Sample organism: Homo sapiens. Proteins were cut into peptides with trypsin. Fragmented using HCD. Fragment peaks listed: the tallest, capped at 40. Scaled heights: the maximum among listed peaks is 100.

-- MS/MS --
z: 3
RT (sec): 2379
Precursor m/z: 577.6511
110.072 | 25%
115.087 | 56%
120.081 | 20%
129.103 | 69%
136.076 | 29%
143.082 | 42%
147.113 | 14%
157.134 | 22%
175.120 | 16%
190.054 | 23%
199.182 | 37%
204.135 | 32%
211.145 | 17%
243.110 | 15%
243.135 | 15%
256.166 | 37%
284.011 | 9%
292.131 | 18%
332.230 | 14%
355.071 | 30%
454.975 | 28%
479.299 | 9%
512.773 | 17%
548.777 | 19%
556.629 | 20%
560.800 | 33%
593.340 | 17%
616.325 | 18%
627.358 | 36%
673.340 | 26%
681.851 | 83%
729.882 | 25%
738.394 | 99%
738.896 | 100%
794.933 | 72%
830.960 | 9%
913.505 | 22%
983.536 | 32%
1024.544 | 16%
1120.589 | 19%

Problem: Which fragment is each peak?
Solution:
110.072 → Imm-H
115.087 → a2
120.081 → Imm-F
129.103 → y1-H2O
136.076 → Imm-Y
143.082 → b2
147.113 → y1
204.135 → y2
243.110 → int(NQ)
256.166 → b3
292.131 → int(YQ)
332.230 → y3
479.299 → y4
560.800 → y9^2+
593.340 → y5
673.340 → y11-NH3^2+
681.851 → y11^2+
729.882 → y12-NH3^2+
738.394 → y12^2+
738.896 → y12^2+ isotope
794.933 → y13^2+
983.536 → y8
1120.589 → y9

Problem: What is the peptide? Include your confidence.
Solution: AALLNQHYQVNFKGK
Posterior probability: 0.99

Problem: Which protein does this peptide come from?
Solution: Bifunctional glutamate/proline--tRNA ligase (EPRS1, P07814), residues 217 to 231.

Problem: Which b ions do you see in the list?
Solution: b2 and b3.